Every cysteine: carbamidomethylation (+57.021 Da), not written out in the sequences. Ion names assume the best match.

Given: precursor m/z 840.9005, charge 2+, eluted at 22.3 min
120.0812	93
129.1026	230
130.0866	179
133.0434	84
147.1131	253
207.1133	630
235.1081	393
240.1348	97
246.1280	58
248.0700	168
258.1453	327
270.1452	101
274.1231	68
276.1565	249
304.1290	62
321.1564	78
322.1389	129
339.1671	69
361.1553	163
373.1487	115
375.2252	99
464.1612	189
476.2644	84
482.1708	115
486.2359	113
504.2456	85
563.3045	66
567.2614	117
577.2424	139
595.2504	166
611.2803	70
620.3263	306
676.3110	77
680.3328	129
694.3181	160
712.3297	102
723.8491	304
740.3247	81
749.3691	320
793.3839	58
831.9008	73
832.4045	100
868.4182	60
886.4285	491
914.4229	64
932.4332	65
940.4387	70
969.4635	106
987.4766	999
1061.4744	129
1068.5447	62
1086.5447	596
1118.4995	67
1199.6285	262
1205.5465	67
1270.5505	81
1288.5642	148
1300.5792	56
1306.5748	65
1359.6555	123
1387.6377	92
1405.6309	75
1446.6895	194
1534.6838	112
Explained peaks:
- y1, 147.11
- y2, 276.16
- y3, 375.23
- y5, 563.30
- y6, 620.33
- y7, 749.37
- y8, 886.43
- y9, 987.48
- y10, 1086.54
- y11, 1199.63
- y12, 1359.66
- y12(2+), 680.33
- y13, 1446.69
- y13(2+), 723.85
- b2, 235.11
- b3, 322.14
- b4, 482.17
- b5, 595.25
- b6, 694.32
- b8, 932.43
- b9, 1061.47
- b10, 1118.50
- b12, 1306.57
- b14, 1534.68
- y1-H2O, 129.10
- y1-NH3, 130.09
- y2-H2O, 258.15
- y8-H2O, 868.42
- y9-H2O, 969.46
- b3-H2O, 304.13
- b4-H2O, 464.16
- b5-H2O, 577.24
- b6-H2O, 676.31
- b8-H2O, 914.42
- b12-H2O, 1288.56
- b13-H2O, 1387.64
- a2, 207.11
- a5, 567.26
- parent-H2O(2+), 831.90
- int. CL-CO, 246.13
- int. SC, 248.07
- int. CL, 274.12
- int. SCL, 361.16
- immonium F, 120.08
- immonium C(cam), 133.04
- parent-H2O(2+)+i, 832.40
Peptide call: SFSCLVTHEGSTVEK (high)
Modifications: only the fixed ones; Theoretical neutral mass: 1679.7825 Da; Error: +2.4 ppm; Bonds covered: 12 of 14; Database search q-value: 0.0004; Stretches of unproven order: S1-F2, S11-T12

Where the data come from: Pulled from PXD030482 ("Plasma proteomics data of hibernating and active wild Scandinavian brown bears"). The sample comes from Ursus arctos arctos. Recorded for this sample: material: blood plasma (EDTA); extract: 50K MWCO filter permeate. Proteins were digested with trypsin. The mass spectrometer used was Q Exactive HF, with HCD as the fragmentation method.